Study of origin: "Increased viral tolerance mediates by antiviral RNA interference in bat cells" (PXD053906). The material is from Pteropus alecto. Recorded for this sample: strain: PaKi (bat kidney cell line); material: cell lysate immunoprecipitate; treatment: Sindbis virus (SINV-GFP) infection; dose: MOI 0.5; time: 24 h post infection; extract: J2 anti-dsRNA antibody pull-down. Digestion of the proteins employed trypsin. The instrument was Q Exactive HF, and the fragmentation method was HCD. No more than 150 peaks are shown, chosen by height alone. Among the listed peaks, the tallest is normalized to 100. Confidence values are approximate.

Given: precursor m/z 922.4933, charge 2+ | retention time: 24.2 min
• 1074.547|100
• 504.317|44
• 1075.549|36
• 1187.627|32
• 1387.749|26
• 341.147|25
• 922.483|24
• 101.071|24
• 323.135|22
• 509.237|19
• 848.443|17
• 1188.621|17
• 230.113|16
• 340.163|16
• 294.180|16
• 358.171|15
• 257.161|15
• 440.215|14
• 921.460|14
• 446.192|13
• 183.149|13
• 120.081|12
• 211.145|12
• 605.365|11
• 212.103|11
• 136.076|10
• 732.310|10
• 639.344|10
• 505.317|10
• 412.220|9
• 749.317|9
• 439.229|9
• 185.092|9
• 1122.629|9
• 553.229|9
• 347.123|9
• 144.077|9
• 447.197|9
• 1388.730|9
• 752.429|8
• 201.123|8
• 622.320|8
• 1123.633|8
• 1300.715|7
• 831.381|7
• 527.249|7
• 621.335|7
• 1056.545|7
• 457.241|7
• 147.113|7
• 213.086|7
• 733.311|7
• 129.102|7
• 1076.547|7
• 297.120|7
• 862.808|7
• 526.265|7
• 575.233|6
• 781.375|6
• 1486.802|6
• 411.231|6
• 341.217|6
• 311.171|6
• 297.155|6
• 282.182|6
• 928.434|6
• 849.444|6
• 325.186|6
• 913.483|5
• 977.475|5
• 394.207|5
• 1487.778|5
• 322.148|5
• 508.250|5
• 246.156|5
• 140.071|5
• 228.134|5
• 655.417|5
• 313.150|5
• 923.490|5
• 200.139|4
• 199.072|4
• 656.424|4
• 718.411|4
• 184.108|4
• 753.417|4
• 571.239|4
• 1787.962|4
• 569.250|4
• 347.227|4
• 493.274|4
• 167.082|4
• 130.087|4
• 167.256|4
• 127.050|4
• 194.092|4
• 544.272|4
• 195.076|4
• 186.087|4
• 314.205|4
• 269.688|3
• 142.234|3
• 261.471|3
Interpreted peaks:
y1 +K 147.113
y2 +F 294.180
y4 +PL 504.317
y5 +T 605.365
y8 +GGE 848.443
y10 +PE 1074.547
y11 +L 1187.627
y12 +I 1300.715
y13 +S 1387.749
y14 +V 1486.802
b2 +QT 230.113
b3 +Q 358.171
b4 +V 457.241
b5 +S 544.272
y1-18 129.102
y1-17 130.087
b2-18 212.103
b2-17 213.086
b3-18 340.163
b3-17 341.147
b4-18 439.229
b4-17 440.215
b5-18 526.265
b5-17 527.249
b6-18 639.344
b7-18 752.429
b7-17 753.417
a1 101.071
parent-18^2+ 913.483
LP-28 internal 183.149
QV-28 internal 200.139
SI internal 201.123
LP internal 211.145
QV internal 228.134
SIL internal 314.205
PEGGET internal 571.239
imm F 120.081
y4 13C 505.317
y8 13C 849.444
y10 13C 1075.549
y10 13C2 1076.547
y11 13C 1188.621
Ranked matches:
  QTQVSILPEGGETPLFK (confidence 0.99)
Mods: none
Molecular formula: C83H134N20O27
Mass error: -0.4 ppm
Cleavages seen: 11 of 16
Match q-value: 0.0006
Order not shown by the fragments: Q1-T2, P8-E9, G10-E12, P14-L15